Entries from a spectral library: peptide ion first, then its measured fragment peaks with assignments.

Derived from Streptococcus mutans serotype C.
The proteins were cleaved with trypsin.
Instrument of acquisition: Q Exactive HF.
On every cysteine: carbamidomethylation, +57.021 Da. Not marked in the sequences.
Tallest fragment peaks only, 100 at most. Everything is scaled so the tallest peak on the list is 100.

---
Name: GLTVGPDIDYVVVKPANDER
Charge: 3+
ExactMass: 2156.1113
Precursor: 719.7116
masses: [155.117, 171.113, 173.128, 175.106, 175.120, 185.092, 201.123, 203.104, 213.087, 215.138, 226.154, 227.138, 228.134, 229.156, 240.134, 254.149, 256.093, 260.197, 263.136, 270.108, 272.160, 298.177, 300.119, 303.651, 304.161, 311.171, 320.125, 325.223, 326.172, 329.180, 353.218, 355.198, 369.178, 378.165, 383.191, 385.136, 419.191, 441.198, 477.234, 498.219, 558.244, 576.277, 577.294, 597.284, 604.265, 633.298, 645.346, 661.280, 701.320, 702.412, 702.444, 702.865, 703.340, 715.328, 732.347, 759.394, 760.345, 773.475, 802.391, 805.400, 816.923, 817.434, 829.412, 859.421, 865.438, 888.502, 893.947, 916.496, 928.482, 943.479, 1017.537, 1027.551, 1118.588, 1120.579, 1126.622, 1235.611, 1289.688, 1291.641, 1404.711, 1405.693, 1483.731]
heights: [7, 25, 38, 4, 8, 3, 5, 3, 19, 3, 5, 3, 3, 2, 3, 62, 5, 7, 3, 23, 39, 3, 3, 8, 65, 11, 3, 21, 14, 3, 12, 11, 5, 8, 4, 5, 3, 12, 5, 14, 4, 5, 3, 5, 11, 10, 5, 4, 100, 3, 3, 10, 19, 4, 5, 5, 12, 4, 4, 3, 8, 20, 51, 10, 14, 16, 19, 18, 49, 5, 4, 80, 3, 5, 28, 10, 20, 3, 24, 14, 4]
label: [null, "b2", "internal TV-28", null, "y1", "internal PD-28", "internal TV", null, "internal PD", "internal LT", "internal KP", null, null, null, null, "b3-18", null, null, "internal YV", "internal GPD", "b3", null, null, null, "y2", null, null, "internal VKP", "internal PDI", null, "b4-18", "internal TVGP", "internal VGPD", "internal DYV", "internal GPDI", null, "y3", "internal PDID", "internal DYVV", null, null, null, null, null, "y5", null, "y11^2", null, "y6", null, null, "y12^2", null, null, null, "y13^2", null, null, null, null, "y14^2", null, "y7", null, "y15^2", null, "y16^2", null, "y8", "y17^2", null, "y9", null, null, "y10", null, "y11", null, "y12", null, null]
Estimated confidence: firm

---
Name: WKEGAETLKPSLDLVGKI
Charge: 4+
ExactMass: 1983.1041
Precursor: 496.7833
masses: [139.086, 141.102, 147.112, 157.097, 158.060, 159.091, 167.081, 169.097, 170.060, 183.113, 185.092, 185.165, 186.123, 187.144, 197.165, 201.123, 202.120, 204.134, 208.647, 213.086, 216.408, 216.434, 229.117, 240.135, 242.186, 243.169, 258.109, 260.196, 264.134, 270.158, 272.648, 280.165, 282.181, 285.191, 298.152, 299.209, 303.201, 313.187, 315.180, 316.150, 317.218, 341.185, 343.158, 359.157, 386.204, 387.150, 395.192, 398.274, 413.202, 416.286, 426.273, 427.200, 444.226, 454.229, 470.187, 484.218, 508.278, 515.246, 526.288, 527.254, 529.372, 541.296, 555.254, 572.280, 583.269, 601.284, 605.820, 614.323, 625.354, 626.375, 635.338, 636.364, 638.349, 644.398, 654.383, 684.298, 701.316, 706.371, 711.366, 728.375, 755.427, 784.366, 785.342, 802.375, 810.460, 828.471, 870.429, 884.459, 887.453, 897.441, 915.456, 923.543, 932.481, 941.564, 1012.525, 1026.537, 1043.552, 1044.541, 1123.568, 1141.569]
heights: [6, 7, 5, 7, 14, 41, 9, 7, 45, 2, 13, 11, 100, 7, 4, 27, 2, 14, 2, 4, 7, 2, 13, 2, 6, 5, 2, 27, 5, 19, 2, 10, 4, 16, 39, 4, 9, 2, 10, 2, 82, 2, 5, 4, 4, 2, 4, 10, 44, 66, 4, 4, 10, 5, 5, 5, 2, 5, 6, 2, 16, 22, 7, 6, 7, 5, 2, 6, 5, 2, 4, 2, 2, 15, 13, 5, 8, 2, 2, 15, 6, 2, 2, 5, 4, 2, 4, 2, 4, 5, 13, 2, 6, 17, 6, 2, 9, 5, 3, 16]
label: [null, null, null, "internal VG", null, "W immonium", "internal PS-18", null, null, "internal SL-18", "internal PS", null, "internal GK", null, null, "internal SL", null, null, "y4^2", null, null, null, "internal LD", null, "y2-18", "y2-17", "internal EGA", "y2", null, null, null, null, null, "internal VGK", "b2-17", "y3-18", null, "internal KPS", "b2", "internal SLD", "y3", null, null, "internal GAET", "internal KEGA", "internal EGAE", null, "y4-18", "internal PSLD", "y4", "internal LKPS", "b3-17", "b3", null, null, "b4-17", null, null, "internal PSLDL", null, "y5", null, "b5-17", "b5", null, null, null, "b11^2", "internal PSLDLV", null, null, null, null, "y6", null, "b6-17", "b6", null, null, "b13^2", null, "b7-18", "b7-17", "b7", null, null, null, null, null, "b8-18", "b8", "y9-18", null, "y9", null, "b9-17", "b9", null, "b10-17", null]
Estimated confidence: firm